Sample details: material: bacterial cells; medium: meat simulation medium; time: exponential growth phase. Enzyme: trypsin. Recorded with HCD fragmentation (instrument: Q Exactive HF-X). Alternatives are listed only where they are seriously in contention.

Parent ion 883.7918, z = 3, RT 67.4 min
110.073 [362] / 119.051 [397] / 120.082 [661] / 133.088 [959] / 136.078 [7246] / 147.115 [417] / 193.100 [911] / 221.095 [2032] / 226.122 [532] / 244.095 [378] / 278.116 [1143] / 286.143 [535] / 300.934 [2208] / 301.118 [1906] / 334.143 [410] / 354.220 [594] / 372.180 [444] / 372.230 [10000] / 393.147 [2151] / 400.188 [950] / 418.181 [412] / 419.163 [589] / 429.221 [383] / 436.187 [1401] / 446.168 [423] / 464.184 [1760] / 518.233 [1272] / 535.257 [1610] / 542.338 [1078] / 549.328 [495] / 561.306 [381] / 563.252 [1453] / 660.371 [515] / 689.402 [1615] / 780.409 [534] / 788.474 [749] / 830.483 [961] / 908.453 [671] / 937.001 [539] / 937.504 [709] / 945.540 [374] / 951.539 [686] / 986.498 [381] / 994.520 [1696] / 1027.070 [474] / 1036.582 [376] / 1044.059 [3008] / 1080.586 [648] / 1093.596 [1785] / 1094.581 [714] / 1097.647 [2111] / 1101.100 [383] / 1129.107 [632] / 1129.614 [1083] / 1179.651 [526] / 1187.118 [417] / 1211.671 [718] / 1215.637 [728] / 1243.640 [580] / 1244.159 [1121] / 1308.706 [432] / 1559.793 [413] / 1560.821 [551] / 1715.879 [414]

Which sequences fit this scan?
- YGGDAVVDSLINHEVEYVFGIPGAK (high, 99%)

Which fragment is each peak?
372.230  y4
136.078  Y immonium
1044.059  y19++
393.147  b4
221.095  b2
301.118  GGDA internal
1093.596  y20++
464.184  b5
994.520  y18++
689.402  y7
535.257  a6
563.252  b6
436.187  a5
278.116  b3
1129.614  y21++ M+1
542.338  y6
193.100  a2
788.474  y8
937.504  y17++ M+1
951.539  y9
120.082  F immonium
1080.586  y10
1129.107  y21++
354.220  y4-H2O
1243.640  y24++
937.001  y17++
286.143  DAV internal
780.409  y14++
226.122  PGA internal
1179.651  y11
1308.706  y12
446.168  b5-H2O
147.115  y1
1559.793  y14
244.095  GDA internal
110.073  H immonium

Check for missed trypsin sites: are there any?
It has none.

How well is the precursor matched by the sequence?
The deviation from the calculated m/z of 883.7780 is +15.6 ppm.

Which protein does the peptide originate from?
Acetolactate synthase AlsS (CKN69_12080, A0A5F0MCT4, Carnobacterium divergens), residues 7 to 31 (shared; other genes: 1).

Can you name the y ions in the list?
y1, y4, y6, y7, y8, y9, y10, y11, y12, y14, y17, y18, y19, y20, y21 and y24.